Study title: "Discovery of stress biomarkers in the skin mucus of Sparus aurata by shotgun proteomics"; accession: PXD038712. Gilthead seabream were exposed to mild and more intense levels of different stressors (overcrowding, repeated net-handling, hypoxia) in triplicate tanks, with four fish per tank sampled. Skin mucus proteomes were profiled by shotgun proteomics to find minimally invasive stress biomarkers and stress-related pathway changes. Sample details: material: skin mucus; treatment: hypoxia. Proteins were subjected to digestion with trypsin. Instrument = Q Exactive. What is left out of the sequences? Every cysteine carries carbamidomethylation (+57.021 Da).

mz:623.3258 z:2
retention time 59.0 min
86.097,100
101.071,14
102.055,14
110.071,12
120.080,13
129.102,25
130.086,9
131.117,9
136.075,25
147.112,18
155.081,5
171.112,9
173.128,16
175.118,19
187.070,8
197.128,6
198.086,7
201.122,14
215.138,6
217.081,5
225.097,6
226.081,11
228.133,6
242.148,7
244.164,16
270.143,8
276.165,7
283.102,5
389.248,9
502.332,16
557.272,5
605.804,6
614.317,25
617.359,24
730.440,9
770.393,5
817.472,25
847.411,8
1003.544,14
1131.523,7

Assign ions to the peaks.
m/z 175.12: y1 +R
m/z 276.17: y2 +T
m/z 389.25: y3 +I
m/z 502.33: y4 +I
m/z 617.36: y5 +D
m/z 730.44: y6 +I
m/z 817.47: y7 +S
m/z 1003.54: y9 +GE
m/z 225.10: b2-H2O
m/z 226.08: b2-NH3
m/z 283.10: b3-NH3
m/z 101.07: a1
m/z 614.32: precursor-H2O++
m/z 173.13: internal SI-CO
m/z 187.07: internal GE
m/z 197.13: internal IT-H2O
m/z 201.12: internal SI
m/z 215.14: internal IT
m/z 217.08: internal ES
m/z 86.10: imm(L/I)
m/z 102.06: imm(E)

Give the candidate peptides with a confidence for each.
  QNGESIDIITR (99%)

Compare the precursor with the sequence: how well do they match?
+0.8 ppm, based on a calculated m/z of 623.3253.

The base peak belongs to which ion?
It is imm(L/I) at m/z 86.097: the immonium ion of leucine or isoleucine.

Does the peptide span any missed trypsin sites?
None present.